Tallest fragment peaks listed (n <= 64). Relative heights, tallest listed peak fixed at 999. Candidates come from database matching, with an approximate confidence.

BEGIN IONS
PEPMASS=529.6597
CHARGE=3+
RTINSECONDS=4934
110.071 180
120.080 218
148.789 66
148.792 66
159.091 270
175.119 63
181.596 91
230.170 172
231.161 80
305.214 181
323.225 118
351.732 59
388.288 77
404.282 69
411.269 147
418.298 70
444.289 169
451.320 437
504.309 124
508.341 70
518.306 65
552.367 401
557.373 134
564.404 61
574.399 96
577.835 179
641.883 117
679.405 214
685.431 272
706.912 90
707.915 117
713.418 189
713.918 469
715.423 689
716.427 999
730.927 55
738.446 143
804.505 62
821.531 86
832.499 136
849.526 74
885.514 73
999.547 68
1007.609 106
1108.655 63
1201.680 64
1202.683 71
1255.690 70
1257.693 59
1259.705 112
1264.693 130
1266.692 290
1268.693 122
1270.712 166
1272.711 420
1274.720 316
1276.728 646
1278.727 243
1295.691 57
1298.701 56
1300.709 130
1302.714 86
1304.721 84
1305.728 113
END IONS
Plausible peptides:
1. [TMTpro]-RLQFWTK[TMTpro] | 0.99
Modifications: a TMTpro tag on the N-terminus and a TMTpro tag on K7
Molecular formula: C63[13C]14H121N15[15N]4O16
Calculated mass: 1585.9590 Da
Precursor error: -1.1 ppm
Explained intensity: 26%
Observed mass: 1585.957 Da
Residues the ladder does not order: none
Marked peaks:
| m/z | ion |
|---|---|
| 120.080 | immonium F |
| 159.091 | immonium W |
| 231.161 | b(1) 2+ |
| 305.214 | tag ion |
| 351.732 | b(3) 2+ |
| 451.320 | y(1) |
| 518.306 | b(5) 2+ |
| 552.367 | y(2) |
| 557.373 | b(2)-NH3 |
| 574.399 | b(2) |
| 685.431 | b(3)-NH3 |
| 738.446 | y(3) |
| 821.531 | a(4) |
| 832.499 | b(4)-NH3 |
| 849.526 | b(4) |
| 885.514 | y(4) |
| 1108.655 | y(6)-H2O |

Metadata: The sample was taken from Mus musculus. Conditions of this sample: material: liver; mixed channels: liver from 8 mouse strains (129S1/SvImJ, A/J, C57BL/6J, CAST/EiJ, NOD/ShiLtJ, NZO/HlLtJ, PWK/PhJ, WSB/EiJ). The protein sample was treated with trypsin for digestion. Spectra were recorded on Orbitrap Eclipse using HCD fragmentation.